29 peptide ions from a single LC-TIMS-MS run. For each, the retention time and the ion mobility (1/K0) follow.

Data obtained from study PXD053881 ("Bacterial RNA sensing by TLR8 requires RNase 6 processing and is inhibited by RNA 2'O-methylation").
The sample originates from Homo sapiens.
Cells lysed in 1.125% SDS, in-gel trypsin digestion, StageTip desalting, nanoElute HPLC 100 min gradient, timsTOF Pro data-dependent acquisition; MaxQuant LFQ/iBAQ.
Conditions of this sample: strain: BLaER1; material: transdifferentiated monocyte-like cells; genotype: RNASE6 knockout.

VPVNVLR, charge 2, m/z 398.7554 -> 1/K0 0.770, RT 26.5 min
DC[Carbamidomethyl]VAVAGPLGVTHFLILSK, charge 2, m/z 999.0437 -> 1/K0 1.251, RT 85.4 min
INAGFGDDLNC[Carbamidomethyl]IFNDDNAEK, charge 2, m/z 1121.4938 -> 1/K0 1.208, RT 78.7 min
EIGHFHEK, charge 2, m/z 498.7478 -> 1/K0 0.828, RT 5.7 min
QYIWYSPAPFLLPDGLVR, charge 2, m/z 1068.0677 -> 1/K0 1.212, RT 92.1 min
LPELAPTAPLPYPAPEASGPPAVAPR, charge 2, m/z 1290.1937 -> 1/K0 1.310, RT 79.2 min
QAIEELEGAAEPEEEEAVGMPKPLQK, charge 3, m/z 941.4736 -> 1/K0 1.148, RT 68.5 min
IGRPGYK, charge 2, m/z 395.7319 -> 1/K0 0.736, RT 6.2 min
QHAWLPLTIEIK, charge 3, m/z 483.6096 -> 1/K0 0.772, RT 74.1 min
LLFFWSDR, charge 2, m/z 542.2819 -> 1/K0 0.862, RT 83.1 min
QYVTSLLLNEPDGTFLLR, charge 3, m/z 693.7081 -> 1/K0 0.869, RT 87.9 min
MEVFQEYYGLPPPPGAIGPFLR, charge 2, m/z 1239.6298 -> 1/K0 1.294, RT 89.4 min
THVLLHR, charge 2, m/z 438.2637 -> 1/K0 0.774, RT 6.2 min
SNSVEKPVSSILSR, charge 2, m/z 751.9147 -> 1/K0 1.001, RT 35.7 min
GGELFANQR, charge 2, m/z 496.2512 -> 1/K0 0.820, RT 19.1 min
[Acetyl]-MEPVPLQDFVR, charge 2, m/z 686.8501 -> 1/K0 0.938, RT 87.9 min
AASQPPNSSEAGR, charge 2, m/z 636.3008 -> 1/K0 0.892, RT 6.2 min
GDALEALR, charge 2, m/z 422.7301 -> 1/K0 0.788, RT 30.5 min
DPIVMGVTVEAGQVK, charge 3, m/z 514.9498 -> 1/K0 0.814, RT 84.2 min
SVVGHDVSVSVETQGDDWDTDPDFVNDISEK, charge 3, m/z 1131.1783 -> 1/K0 1.073, RT 74.9 min
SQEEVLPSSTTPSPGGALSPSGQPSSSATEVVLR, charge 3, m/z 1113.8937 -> 1/K0 1.041, RT 69.6 min
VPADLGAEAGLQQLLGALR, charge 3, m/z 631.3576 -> 1/K0 0.902, RT 91.3 min
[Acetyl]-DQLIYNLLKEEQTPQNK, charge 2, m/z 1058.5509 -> 1/K0 1.234, RT 81.9 min
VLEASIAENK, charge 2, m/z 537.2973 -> 1/K0 0.878, RT 22.1 min
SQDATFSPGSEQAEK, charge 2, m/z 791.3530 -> 1/K0 1.006, RT 17.5 min
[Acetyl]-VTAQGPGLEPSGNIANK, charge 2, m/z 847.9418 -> 1/K0 1.066, RT 41.6 min
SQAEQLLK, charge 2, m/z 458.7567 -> 1/K0 0.800, RT 17.9 min
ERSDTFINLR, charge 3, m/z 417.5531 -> 1/K0 0.735, RT 35.0 min
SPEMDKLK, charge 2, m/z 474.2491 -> 1/K0 0.822, RT 9.0 min